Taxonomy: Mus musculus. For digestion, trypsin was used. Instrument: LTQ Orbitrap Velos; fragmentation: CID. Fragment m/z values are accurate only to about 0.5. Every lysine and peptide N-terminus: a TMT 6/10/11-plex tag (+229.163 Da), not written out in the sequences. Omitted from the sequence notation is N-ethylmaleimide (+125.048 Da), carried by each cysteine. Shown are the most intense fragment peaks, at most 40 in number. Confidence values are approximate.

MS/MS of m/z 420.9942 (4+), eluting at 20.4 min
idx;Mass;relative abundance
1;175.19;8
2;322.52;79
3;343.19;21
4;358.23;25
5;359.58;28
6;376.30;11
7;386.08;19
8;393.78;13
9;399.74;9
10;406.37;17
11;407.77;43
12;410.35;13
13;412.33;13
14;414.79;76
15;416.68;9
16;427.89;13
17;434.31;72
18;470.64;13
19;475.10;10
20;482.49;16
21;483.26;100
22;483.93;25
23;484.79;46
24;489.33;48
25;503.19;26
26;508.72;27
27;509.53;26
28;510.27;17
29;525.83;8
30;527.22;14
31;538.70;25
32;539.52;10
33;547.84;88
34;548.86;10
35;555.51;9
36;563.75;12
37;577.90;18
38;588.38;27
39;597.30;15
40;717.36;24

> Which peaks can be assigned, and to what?
175.19	y1
343.19	b1 or b4^2
386.08	y6^2
407.77	b5^2
410.35	y3-H2O
416.68	prec-H2O^4
434.31	y7^2
484.79	b7^2
510.27	y4-NH3
527.22	y4 or y9^2
577.90	b8^2

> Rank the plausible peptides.
#1 LREGEPGWVRPR 0.99

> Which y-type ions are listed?
y1, y6 and y7.

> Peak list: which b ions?
b5, b7 and b8.

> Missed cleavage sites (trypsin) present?
It contains 1, located after R2.